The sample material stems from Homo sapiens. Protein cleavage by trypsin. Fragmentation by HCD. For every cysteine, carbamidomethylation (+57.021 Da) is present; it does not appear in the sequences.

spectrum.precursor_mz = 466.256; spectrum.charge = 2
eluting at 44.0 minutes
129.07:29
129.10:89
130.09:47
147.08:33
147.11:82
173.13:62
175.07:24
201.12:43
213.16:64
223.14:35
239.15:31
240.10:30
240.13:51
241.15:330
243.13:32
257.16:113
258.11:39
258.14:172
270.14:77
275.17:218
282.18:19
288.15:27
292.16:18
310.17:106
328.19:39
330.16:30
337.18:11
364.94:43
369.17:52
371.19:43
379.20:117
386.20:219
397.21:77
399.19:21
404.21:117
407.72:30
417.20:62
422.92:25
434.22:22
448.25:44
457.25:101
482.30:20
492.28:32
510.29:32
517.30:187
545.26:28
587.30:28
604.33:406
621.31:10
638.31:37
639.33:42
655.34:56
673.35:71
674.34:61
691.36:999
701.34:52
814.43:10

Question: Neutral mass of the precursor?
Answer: Neutral mass = 2 × (m/z − 1.00728) = 930.497 Da.

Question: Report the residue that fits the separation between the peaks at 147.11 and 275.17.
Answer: The distance between the peaks is 128.06, which fits the residue mass of glutamine (Q), 128.06.

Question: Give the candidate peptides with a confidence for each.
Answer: (ac)-VVSSIEQK 99%

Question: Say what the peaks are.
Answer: y1 147.11; y2 275.17; y3 404.21; y4 517.30; y5 604.33; y6 691.36; b2 241.15; b3 328.19; y1-H2O 129.10; y1-NH3 130.09; y2-H2O 257.16; y2-NH3 258.14; y3-H2O 386.20; y5-NH3 587.30; y6-H2O 673.35; y6-NH3 674.34; y6-H2O²⁺ 337.18; b2-H2O 223.14; b3-H2O 310.17; b4-H2O 397.21; b5-H2O 510.29; b6-H2O 639.33; a2 213.16; p-H2O²⁺ 457.25; SS-CO internal 147.08; SI-CO internal 173.13; SS internal 175.07; SI internal 201.12; EQ-H2O internal 240.10; IE internal 243.13; EQ internal 258.11; SSI-H2O internal 270.14; SSI internal 288.15; SIE internal 330.16; IEQ internal 371.19; SSIE internal 417.20

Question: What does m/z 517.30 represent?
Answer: m/z 517.30: y4, the last 4 residues (IEQK), charge 1+.

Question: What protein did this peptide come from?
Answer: 14-3-3 protein zeta/delta (YWHAZ, P63104), residues 61 to 68.

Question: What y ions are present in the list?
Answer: y1, y2, y3, y4, y5 and y6.

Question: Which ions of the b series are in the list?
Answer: b2 and b3.